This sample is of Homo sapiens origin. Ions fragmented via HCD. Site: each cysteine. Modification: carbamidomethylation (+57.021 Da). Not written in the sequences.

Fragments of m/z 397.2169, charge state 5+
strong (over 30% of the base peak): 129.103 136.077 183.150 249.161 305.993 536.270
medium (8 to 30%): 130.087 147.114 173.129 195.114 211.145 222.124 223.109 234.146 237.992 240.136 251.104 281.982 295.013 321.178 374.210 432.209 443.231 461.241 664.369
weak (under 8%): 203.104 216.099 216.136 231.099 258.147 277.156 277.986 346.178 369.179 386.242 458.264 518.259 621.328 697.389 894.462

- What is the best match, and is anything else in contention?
    PLYSIKEKETEKSQSSK (confidence 99%)

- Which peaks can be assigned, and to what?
  - 129.103: y1-H2O
- 130.087: y1-NH3
- 136.077: immonium Y
- 147.114: y1
- 183.150: a2
- 203.104: ET-CO internal
- 211.145: b2
- 216.099: SQ internal
- 216.136: y2-H2O
- 222.124: y6+++
- 223.109: YS-CO internal
- 231.099: ET internal
- 234.146: y2
- 240.136: KE-H2O internal
- 249.161: LY-CO internal
- 251.104: YS internal
- 258.147: KE internal
- 277.156: LY internal
- 321.178: y3
- 374.210: b3
- 386.242: KEK internal
- 432.209: y4-NH3
- 443.231: b4-H2O
- 458.264: SIKE internal
- 461.241: b4
- 518.259: y5-H2O
- 536.270: y5
- 664.369: y6
- 894.462: y8

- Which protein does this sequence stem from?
  Glucosamine-6-phosphate deaminase 1 (GNPDA1, P46926), residues 268 to 284.